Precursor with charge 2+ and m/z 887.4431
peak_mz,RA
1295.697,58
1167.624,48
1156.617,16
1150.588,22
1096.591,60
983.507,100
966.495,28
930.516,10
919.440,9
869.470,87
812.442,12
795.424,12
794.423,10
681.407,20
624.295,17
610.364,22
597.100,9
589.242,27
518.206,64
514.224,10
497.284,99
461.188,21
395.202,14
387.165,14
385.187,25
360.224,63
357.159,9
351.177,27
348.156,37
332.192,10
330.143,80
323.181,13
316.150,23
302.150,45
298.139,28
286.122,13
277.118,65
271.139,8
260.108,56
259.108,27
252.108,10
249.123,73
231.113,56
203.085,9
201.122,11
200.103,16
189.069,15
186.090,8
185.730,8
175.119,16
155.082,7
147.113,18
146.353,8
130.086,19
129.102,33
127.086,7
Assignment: EFAMGAALNGMALHGGVK [99%]
PTMs: none; Chemical formula: C77H124N22O22S2; Intensity explained: 72%; Bonds covered: 13 of 17; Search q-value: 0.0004; Protein: Transketolase (tkt, A0A6H1P080); Residues: 416-433; Observed mass: 1772.872 Da; Order not shown by the fragments: E1-F2, G5-A6, G15-V17
Fragment matches: {"y1-H2O": 129.102, "y1-NH3": 130.086, "y1": 147.113, "int. MG": 189.069, "int. GAA": 200.103, "int. AM": 203.085, "a2": 249.123, "int. HGG": 252.108, "b2-H2O": 259.108, "int. AMG": 260.108, "b2": 277.118, "b3-H2O": 330.143, "b3": 348.156, "int. HGGV": 351.177, "y4": 360.224, "b4-H2O": 461.188, "y5": 497.284, "b5-H2O": 518.206, "b6-H2O": 589.242, "y6": 610.364, "y7": 681.407, "y8-NH3": 795.424, "y8": 812.442, "y9": 869.470, "y10": 983.507, "y11": 1096.591, "y12": 1167.624, "y14": 1295.697}

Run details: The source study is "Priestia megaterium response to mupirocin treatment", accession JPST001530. Source organism: Priestia megaterium NBRC 15308 = ATCC 14581. Experimental condition: strain: NBRC 15308 (ATCC 14581). Peptides were produced with trypsin as the protease. The mass spectrometer used for acquisition was Q Exactive.